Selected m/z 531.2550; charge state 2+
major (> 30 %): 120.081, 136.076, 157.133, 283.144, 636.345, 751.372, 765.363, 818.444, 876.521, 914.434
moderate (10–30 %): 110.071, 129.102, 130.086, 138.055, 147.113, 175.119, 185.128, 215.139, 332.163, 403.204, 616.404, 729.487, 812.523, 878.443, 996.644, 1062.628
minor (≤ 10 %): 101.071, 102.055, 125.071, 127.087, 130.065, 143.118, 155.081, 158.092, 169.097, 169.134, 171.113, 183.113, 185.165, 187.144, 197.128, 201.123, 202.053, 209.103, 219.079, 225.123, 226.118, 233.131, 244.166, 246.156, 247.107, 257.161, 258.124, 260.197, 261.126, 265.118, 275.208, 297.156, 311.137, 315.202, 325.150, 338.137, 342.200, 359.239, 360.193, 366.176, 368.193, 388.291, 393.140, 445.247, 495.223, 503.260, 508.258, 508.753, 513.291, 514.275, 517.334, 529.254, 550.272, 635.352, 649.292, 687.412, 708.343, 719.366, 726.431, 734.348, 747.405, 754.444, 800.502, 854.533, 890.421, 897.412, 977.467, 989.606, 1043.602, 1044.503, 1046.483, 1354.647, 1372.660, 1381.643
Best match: FYDNYIAR
Confidence: very high
Modified residues: none; Theoretical neutral mass: 1060.4978 Da; Explained intensity: 39%; Cleavages seen: 6 of 7; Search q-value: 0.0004; From protein: Protein FLUORESCENT IN BLUE LIGHT, chloroplastic (LOC107773523, A0A1S3Y8M1); Protein positions: 276-283
Ion assignments: 120.081 immonium F, 136.076 immonium Y, 158.092 y1-17, 175.119 y1, 246.156 y2, 283.144 a2, 311.137 b2, 359.239 y3, 393.140 internal YDN, 636.345 y5, 734.348 y6-17, 751.372 y6, 897.412 y7-17, 914.434 y7

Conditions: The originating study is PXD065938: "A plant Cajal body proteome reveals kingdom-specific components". The sample was taken from Nicotiana benthamiana. The peptides result from digestion with trypsin. Fragment m/z values are singly charged equivalents where a charge could be assigned, and as recorded otherwise.